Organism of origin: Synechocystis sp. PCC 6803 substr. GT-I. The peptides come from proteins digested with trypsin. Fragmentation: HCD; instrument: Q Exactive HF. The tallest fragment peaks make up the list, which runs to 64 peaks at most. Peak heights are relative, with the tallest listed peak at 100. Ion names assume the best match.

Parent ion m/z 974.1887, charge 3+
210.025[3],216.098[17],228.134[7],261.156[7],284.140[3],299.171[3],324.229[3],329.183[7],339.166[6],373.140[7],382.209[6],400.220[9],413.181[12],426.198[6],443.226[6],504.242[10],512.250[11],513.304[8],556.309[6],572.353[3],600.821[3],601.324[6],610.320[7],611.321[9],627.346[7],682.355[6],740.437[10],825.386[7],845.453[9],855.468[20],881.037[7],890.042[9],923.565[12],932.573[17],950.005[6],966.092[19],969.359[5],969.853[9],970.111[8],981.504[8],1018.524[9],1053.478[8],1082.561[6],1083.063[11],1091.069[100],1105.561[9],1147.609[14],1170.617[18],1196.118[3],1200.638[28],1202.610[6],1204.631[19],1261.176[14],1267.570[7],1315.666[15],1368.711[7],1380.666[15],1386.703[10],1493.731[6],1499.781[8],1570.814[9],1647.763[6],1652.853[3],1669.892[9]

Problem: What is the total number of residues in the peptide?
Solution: Its length is 26 residues.

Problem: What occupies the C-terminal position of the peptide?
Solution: Lysine, written K.

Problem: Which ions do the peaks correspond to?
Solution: y19²⁺ 1091.07 | y10 1200.64 | y21²⁺ 1204.63 | int. SQ 216.10 | y11 1315.67 | y20²⁺ 1147.61 | y22²⁺ 1261.18 | int. PWE 413.18 | y19-NH3²⁺ 13C 1083.06 | int. PWEV 512.25 | y4 504.24 | b7 740.44 | y12 1386.70 | b4 400.22 | int. PWEVV 611.32 | y14 1570.81 | y15 1669.89 | b5 513.30 | y13 1499.78 | b6-NH3 610.32 | int. ISQ 329.18 | y2 261.16 | b6 627.35 | y24²⁺ 1368.71 | int. LN 228.13 | y19-NH3²⁺ 1082.56 | int. SQLN 443.23 | int. PWEVVA 682.36 | b4-H2O 382.21 | y21-NH3²⁺ 1196.12 | int. PW 284.14 | y10²⁺ 600.82 | y15-NH3 1652.85

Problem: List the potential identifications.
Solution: AISQLNLPWEVVALAN(deam)NRAELINENK
Conf.: secure, 98%